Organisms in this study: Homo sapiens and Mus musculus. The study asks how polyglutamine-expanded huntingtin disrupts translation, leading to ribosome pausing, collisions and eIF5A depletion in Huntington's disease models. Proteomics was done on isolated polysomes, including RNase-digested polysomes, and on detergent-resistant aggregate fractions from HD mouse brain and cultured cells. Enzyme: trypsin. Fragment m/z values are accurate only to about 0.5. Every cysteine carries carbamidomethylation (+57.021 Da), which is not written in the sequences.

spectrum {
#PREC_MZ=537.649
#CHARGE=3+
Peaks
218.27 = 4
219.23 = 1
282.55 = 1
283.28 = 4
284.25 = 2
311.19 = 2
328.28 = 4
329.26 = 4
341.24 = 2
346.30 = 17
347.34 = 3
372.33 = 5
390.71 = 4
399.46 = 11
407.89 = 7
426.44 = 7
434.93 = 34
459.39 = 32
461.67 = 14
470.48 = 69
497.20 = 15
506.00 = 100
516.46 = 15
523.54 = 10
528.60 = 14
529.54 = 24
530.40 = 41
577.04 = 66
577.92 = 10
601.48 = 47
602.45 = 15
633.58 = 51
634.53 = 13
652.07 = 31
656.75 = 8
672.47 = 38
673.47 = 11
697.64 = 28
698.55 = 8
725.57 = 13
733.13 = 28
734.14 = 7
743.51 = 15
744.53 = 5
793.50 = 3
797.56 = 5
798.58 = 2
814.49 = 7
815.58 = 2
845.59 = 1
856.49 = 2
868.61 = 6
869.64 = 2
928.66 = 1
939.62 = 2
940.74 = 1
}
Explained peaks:
506.00 b10++
470.48 b9++
577.04 b12++
633.58 b13++
601.48 y6+
530.40 y5+
672.47 y7+
434.93 b8++
459.39 y4+
697.64 b14++
733.13 b15++
346.30 y3+
602.45 y6+ isotope
743.51 y8+
673.47 y7+ isotope
399.46 b7++ or y9-NH3++
814.49 y9+
407.89 y9++
868.61 b8+
372.33 y8++
797.56 b7+
744.53 y8+ isotope
218.27 y2+
329.26 y3-NH3+
815.58 y9+ isotope
341.24 a3+
939.62 b9+
798.58 b7+ isotope
869.64 b8+ isotope
940.74 b9+ isotope
Leading candidate: LRVDK(+43.01)AAAAAAALQAK
Estimated probability: 60%
Runners-up: (+43.01)-LRVDKAAAAAAALQAK 25%; anything else 15%
Taxon: Homo sapiens